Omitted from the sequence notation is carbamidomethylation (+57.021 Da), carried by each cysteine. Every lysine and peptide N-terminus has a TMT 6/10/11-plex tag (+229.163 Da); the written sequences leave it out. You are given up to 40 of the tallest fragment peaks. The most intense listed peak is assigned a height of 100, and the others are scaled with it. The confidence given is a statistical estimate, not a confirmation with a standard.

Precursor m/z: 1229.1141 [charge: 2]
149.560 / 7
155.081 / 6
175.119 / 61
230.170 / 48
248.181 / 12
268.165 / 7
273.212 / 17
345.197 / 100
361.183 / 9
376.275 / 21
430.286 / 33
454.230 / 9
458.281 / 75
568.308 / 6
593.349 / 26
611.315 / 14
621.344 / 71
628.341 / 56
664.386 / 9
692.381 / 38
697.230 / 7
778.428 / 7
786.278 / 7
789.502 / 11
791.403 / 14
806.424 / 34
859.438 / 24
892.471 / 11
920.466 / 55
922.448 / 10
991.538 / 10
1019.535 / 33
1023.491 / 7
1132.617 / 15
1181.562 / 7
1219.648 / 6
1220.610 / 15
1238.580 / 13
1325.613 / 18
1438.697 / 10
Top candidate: DLYANNVLSGGTTMYPGIADR
ID confidence: 99%
Lower-ranked matches: none close
Chemical formula: C104[13C]4H170N27[15N]O35S; Theoretical neutral mass: 2456.2209 Da
Assignments: 155.08 [int PG], 175.12 [y_1], 230.17 [cleaved tag], 268.17 [int PGI], 345.20 [b_1], 361.18 [y_3], 430.29 [a_2], 454.23 [int PGIAD], 458.28 [b_2], 593.35 [a_3], 611.32 [y_6-NH3], 621.34 [b_3], 628.34 [y_6], 664.39 [a_4], 692.38 [b_4], 778.43 [a_5], 791.40 [y_7], 806.42 [b_5], 892.47 [a_6], 920.47 [b_6], 922.45 [y_8], 991.54 [a_7], 1019.54 [b_7], 1023.49 [y_9], 1132.62 [b_8], 1181.56 [y_11], 1219.65 [b_9], 1220.61 [p-NH3++], 1238.58 [y_12], 1325.61 [y_13], 1438.70 [y_14]

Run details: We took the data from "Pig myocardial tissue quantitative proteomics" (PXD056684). Sample: Sus scrofa domesticus. Experimental condition: strain: Large White; material: myocardial tissue. Digestion enzyme: trypsin. Spectra from Orbitrap Fusion, fragmentation method HCD.